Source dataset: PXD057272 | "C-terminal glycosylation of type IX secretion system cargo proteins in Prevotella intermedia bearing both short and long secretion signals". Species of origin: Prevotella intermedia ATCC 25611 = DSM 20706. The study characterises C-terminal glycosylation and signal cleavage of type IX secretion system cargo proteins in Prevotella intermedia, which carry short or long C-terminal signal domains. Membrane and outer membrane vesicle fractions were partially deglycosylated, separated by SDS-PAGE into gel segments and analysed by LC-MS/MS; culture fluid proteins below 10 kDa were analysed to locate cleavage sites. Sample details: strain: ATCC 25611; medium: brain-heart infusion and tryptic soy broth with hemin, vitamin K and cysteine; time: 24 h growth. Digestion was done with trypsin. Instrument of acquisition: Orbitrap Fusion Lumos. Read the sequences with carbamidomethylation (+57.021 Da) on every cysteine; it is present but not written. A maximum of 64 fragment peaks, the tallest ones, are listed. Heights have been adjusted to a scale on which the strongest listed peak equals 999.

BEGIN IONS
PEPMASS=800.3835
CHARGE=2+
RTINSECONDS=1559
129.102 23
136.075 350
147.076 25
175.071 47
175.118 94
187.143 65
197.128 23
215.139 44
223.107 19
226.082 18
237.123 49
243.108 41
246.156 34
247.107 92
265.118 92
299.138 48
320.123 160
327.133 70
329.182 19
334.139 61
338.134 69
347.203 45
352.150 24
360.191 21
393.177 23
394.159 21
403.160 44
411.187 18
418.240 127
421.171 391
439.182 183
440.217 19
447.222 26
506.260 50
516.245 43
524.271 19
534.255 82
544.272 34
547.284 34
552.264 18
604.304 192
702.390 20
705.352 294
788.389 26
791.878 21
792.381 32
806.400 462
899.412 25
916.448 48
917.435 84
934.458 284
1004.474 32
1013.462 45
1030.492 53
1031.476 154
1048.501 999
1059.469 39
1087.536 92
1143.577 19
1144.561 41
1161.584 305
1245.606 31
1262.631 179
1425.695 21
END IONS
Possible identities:
1. SSYTINQTTGEATAR	near certain
Mass error: -0.7 ppm
Intensity explained: 88%
Bonds covered: 13 of 14
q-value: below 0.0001
Observed mass: 1598.752 Da
Order not fixed by the main ion series: none
Explained peaks: 175.118: y1 +R; 246.156: y2 +A; 347.203: y3 +T; 418.240: y4 +A; 547.284: y5 +E; 604.304: y6 +G; 705.352: y7 +T; 806.400: y8 +T; 934.458: y9 +Q; 1048.501: y10 +N; 1161.584: y11 +I; 1262.631: y12 +T; 1425.695: y13 +Y; 175.071: b2 +SS; 338.134: b3 +Y; 439.182: b4 +T; 552.264: b5 +I; 788.389: y8-H2O; 916.448: y9-H2O; 917.435: y9-NH3; 1030.492: y10-H2O; 1031.476: y10-NH3; 516.245: y10-NH3^2+; 1143.577: y11-H2O; 1144.561: y11-NH3; 1245.606: y12-NH3; 320.123: b3-H2O; 421.171: b4-H2O; 534.255: b5-H2O; 147.076: a2; 411.187: a4; 524.271: a5; 187.143: TI-CO internal; 197.128: TI-H2O internal; 215.139: TI internal; 237.123: YT-CO internal; 243.108: NQ internal; 247.107: YT-H2O internal; 265.118: YT internal; 329.182: TIN internal; 334.139: SYT-H2O internal; 352.150: SYT internal; 136.075: imm Y